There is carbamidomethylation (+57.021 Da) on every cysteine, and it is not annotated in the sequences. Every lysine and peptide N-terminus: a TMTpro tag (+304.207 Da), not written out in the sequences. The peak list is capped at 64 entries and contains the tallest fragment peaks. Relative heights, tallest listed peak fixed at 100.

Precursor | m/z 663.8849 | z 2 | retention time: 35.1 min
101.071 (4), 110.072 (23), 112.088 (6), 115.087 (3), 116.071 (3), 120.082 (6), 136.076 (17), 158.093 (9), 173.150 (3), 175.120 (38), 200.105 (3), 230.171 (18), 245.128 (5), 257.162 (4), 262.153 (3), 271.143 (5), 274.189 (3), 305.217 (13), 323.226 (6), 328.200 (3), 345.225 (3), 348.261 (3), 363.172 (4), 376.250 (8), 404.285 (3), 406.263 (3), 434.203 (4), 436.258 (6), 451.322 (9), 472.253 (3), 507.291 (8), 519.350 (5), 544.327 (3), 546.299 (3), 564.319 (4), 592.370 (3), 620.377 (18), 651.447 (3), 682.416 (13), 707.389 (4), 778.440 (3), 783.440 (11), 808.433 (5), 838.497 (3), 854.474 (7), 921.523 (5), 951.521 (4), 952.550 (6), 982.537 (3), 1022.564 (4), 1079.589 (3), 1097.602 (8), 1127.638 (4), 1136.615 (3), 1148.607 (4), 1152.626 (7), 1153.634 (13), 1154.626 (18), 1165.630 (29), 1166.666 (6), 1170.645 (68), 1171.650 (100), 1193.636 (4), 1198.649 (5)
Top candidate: AMLYAQAVR [99%]
Modifications: only the fixed ones; Theoretical neutral mass: 1325.7450 Da; Backbone bonds with an ion: 8 of 8; Protein match: SURP and G-patch domain-containing protein 2 (Sugp2, Q8CH09); Location: 643-651; Species: Mus musculus; Observed mass: 1325.755 Da
Ion assignments: [(101.07, "imm Q"), (112.09, "imm R-17"), (136.08, "imm Y"), (158.09, "y(1)-17"), (175.12, "y(1)"), (257.16, "y(2)-17"), (271.14, "internal AQA"), (274.19, "y(2)"), (305.22, "whole tag"), (328.20, "y(3)-17"), (345.23, "y(3)"), (348.26, "a(1)"), (376.25, "b(1)"), (434.20, "internal YAQA"), (507.29, "b(2)"), (544.33, "y(5)"), (592.37, "a(3)"), (620.38, "b(3)"), (707.39, "y(6)"), (783.44, "b(4)"), (854.47, "b(5)"), (951.52, "y(8)"), (982.54, "b(6)"), (1152.63, "b(8)")]

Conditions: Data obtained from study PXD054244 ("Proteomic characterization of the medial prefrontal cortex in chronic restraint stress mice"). Sample: Mus musculus. Conditions of this sample: material: medial prefrontal cortex. Digestion of the proteins employed trypsin. Which instrument? Orbitrap Fusion Lumos.